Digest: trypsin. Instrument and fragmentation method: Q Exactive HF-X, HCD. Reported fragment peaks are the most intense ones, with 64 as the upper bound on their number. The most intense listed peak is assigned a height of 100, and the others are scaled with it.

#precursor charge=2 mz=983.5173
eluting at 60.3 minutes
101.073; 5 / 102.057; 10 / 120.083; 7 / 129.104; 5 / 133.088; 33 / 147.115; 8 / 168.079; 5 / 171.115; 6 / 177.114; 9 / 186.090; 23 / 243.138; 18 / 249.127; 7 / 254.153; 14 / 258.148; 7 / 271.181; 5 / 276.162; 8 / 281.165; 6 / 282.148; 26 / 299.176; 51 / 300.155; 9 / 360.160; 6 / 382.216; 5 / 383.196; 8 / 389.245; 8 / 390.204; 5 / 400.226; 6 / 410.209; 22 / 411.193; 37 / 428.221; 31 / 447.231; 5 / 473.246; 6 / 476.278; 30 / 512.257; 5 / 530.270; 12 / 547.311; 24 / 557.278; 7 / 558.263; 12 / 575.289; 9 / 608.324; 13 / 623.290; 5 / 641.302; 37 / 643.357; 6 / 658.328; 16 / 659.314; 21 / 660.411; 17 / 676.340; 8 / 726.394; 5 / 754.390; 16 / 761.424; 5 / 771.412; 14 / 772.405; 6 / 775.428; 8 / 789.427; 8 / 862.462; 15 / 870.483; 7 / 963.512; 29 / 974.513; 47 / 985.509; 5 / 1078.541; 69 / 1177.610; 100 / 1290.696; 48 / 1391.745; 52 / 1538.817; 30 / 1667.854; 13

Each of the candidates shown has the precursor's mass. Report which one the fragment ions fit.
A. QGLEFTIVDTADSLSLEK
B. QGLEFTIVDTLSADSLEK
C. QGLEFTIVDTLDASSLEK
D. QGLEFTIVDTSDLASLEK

D

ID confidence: 0.99
Ions assigned: 147.115 (y1) | 276.162 (y2) | 389.245 (y3) | 476.278 (y4) | 547.311 (y5) | 775.428 (y7) | 862.462 (y8) | 963.512 (y9) | 1078.541 (y10) | 1177.610 (y11) | 1290.696 (y12) | 1391.745 (y13) | 1538.817 (y14) | 1667.854 (y15) | 186.090 (b2) | 299.176 (b3) | 428.221 (b4) | 575.289 (b5) | 676.340 (b6) | 789.427 (b7) | 129.104 (y1-18) | 258.148 (y2-18) | 168.079 (b2-18) | 281.165 (b3-18) | 282.148 (b3-17) | 410.209 (b4-18) | 411.193 (b4-17) | 557.278 (b5-18) | 558.263 (b5-17) | 658.328 (b6-18) | 659.314 (b6-17) | 771.412 (b7-18) | 772.405 (b7-17) | 870.483 (b8-18) | 985.509 (b9-18) | 101.073 (a1) | 271.181 (a3) | 400.226 (a4) | 974.513 (parent-18^2+) | 171.115 (int GL) | 243.138 (int LE) | 249.127 (int FT) | 447.231 (int GLEF) | 102.057 (imm(E)) | 120.083 (imm(F))